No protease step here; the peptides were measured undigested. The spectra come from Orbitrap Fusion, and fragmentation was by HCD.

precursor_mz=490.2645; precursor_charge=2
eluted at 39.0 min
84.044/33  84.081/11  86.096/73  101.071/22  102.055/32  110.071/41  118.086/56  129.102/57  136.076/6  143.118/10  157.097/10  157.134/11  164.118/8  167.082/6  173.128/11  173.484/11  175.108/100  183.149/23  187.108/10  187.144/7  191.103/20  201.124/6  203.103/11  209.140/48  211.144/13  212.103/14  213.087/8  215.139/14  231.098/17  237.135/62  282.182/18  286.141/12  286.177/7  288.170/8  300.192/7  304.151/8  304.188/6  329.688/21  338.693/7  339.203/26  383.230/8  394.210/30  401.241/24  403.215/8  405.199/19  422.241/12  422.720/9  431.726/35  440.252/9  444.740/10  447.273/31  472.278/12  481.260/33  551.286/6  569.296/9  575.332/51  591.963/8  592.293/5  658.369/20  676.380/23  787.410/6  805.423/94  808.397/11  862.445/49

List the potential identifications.
HVPIQTEGV [0.99]

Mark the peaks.
118.09 y1
175.11 y2
304.15 y3
405.20 y4
237.14 b2
447.27 b4
575.33 b5
288.17 b5++
676.38 b6
338.69 b6++
805.42 b7
403.22 b7++
862.45 b8
431.73 b8++
157.10 y2-H2O
286.14 y3-H2O
658.37 b6-H2O
329.69 b6-H2O++
787.41 b7-H2O
394.21 b7-H2O++
422.72 b8-H2O++
209.14 a2
481.26 prec-H2O++
183.15 int. PI-CO
203.10 int. TE-CO
211.14 int. PI
213.09 int. TE-H2O
231.10 int. TE
339.20 int. PIQ
440.25 int. PIQT
569.30 int. PIQTE
84.04 imm(E-H2O)
86.10 imm(L/I)
101.07 imm(Q)
102.06 imm(E)
110.07 imm(H)

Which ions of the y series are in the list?
y1, y2, y3 and y4.

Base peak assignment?
m/z 175.108 is identified as y2, representing the last 2 residues (GV), charge 1+.

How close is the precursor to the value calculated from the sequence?
theoretical_mz=490.2640; error=+1.0 ppm.